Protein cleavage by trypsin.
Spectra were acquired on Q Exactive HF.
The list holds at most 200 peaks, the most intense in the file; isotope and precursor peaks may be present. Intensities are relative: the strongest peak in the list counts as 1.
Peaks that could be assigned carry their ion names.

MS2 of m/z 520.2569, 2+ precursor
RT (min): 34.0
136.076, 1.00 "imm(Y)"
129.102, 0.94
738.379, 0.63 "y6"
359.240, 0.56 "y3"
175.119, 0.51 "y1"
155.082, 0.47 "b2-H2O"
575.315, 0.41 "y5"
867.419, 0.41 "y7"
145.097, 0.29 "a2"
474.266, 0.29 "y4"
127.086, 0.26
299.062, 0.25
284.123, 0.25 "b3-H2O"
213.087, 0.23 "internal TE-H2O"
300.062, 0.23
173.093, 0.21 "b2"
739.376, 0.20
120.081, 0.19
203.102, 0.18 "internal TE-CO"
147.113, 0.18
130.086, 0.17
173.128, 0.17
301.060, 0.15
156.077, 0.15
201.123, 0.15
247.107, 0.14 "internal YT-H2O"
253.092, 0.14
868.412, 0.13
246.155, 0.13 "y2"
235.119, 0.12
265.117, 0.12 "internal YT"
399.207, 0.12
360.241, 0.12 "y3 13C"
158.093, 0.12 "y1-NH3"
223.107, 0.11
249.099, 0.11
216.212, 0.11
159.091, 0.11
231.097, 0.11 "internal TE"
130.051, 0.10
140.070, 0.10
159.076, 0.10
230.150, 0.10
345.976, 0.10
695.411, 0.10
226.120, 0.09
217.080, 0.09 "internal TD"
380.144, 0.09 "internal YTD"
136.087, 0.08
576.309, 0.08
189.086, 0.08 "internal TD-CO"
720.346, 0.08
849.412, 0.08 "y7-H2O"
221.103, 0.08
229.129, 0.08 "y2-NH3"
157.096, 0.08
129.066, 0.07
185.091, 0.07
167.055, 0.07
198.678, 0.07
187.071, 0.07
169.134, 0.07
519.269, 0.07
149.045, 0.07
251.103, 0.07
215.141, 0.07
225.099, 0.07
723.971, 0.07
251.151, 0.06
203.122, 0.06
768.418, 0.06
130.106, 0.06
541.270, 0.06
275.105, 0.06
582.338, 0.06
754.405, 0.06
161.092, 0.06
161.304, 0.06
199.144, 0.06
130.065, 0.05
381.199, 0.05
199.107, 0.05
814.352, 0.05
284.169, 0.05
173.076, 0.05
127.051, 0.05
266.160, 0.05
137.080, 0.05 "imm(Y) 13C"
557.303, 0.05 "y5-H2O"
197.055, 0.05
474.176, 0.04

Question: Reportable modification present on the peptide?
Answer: No modification to report.

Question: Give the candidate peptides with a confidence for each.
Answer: ATEYTDLAR (prob. 99%)